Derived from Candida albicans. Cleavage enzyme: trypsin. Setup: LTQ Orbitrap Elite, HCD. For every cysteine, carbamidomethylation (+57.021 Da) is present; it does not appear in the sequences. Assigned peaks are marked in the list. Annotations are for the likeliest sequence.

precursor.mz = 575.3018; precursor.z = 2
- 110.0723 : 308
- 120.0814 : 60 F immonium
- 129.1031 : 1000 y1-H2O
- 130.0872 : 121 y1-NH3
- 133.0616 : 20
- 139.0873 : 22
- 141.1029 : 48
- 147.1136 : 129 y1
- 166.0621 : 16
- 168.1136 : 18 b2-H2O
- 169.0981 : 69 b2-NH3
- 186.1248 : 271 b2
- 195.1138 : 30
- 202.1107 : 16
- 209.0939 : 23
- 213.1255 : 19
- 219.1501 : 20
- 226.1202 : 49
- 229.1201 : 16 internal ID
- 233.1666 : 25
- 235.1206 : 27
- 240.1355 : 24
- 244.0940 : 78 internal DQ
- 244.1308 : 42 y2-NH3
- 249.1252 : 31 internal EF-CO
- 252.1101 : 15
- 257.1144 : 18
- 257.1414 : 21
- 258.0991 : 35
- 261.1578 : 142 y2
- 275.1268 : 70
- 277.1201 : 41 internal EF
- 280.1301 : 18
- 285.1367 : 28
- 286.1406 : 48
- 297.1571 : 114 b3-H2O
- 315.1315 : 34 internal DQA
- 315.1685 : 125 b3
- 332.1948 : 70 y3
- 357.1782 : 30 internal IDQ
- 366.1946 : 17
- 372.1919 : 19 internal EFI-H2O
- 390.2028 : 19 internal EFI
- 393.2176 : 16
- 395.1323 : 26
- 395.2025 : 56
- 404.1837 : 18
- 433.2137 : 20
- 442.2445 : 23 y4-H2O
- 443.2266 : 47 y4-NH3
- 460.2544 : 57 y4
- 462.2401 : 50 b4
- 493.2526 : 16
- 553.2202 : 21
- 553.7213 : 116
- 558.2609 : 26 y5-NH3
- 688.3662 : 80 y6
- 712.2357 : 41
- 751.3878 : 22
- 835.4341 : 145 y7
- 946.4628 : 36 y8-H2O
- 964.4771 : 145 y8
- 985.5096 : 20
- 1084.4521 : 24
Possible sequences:
  GKEFIDQANK, confident
PTMs: none | Precursor error: +5.6 ppm | Intensity explained: 70% | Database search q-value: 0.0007 | Protein: Mitochondrial outer membrane protein OM14 C-terminal domain-containing protein (CAALFM_C101490WA, Q5A8Z9) | Precursor neutral mass: 1148.589 Da | Residues the ladder does not order: G1-K2, I5-D6